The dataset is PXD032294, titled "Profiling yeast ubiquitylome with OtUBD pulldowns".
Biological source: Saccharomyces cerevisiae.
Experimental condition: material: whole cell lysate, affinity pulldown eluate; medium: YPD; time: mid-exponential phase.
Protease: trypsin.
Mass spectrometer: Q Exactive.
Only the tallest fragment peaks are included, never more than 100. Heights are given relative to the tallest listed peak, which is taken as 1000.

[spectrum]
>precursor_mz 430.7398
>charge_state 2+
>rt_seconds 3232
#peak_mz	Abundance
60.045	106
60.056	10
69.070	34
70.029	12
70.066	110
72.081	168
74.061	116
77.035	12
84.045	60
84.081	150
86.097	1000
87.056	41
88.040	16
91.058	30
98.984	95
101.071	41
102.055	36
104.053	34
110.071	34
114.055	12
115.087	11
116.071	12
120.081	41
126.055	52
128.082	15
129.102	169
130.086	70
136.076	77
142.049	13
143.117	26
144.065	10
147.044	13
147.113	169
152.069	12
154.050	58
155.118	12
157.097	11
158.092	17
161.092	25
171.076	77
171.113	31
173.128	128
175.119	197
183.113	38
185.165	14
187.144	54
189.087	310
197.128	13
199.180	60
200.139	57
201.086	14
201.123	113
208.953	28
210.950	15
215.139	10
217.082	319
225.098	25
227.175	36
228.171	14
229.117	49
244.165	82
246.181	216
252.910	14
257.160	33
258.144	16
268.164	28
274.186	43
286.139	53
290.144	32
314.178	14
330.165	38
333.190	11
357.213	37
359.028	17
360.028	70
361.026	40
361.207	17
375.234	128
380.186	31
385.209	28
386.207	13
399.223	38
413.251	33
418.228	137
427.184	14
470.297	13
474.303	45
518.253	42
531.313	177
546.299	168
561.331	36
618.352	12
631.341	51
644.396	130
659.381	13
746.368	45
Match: SEIIGDVK [0.99]
Mods: none; Precursor mass error: -0.1 ppm; Intensity explained: 55%; Backbone bonds with an ion: 6 of 7; Protein: AP-1 complex subunit mu-1-I (APM1, Q00776); Species: Saccharomyces cerevisiae
Peak assignments: a1 = 60.05; immonium V = 72.08; immonium E-H2O = 84.05; immonium K-NH3 = 84.08; immonium L/I = 86.10; immonium D = 88.04; immonium E = 102.06; y1-H2O = 129.10; y1-NH3 = 130.09; int IG-CO = 143.12; y1 = 147.11; int IG = 171.11; a2 = 189.09; int II-CO = 199.18; b2 = 217.08; int II = 227.18; y2-H2O = 228.17; y2 = 246.18; int IGD = 286.14; b3 = 330.17; y3 = 361.21; int IGDV = 385.21; int IIGD = 399.22; y4 = 418.23; y5 = 531.31; y6 = 644.40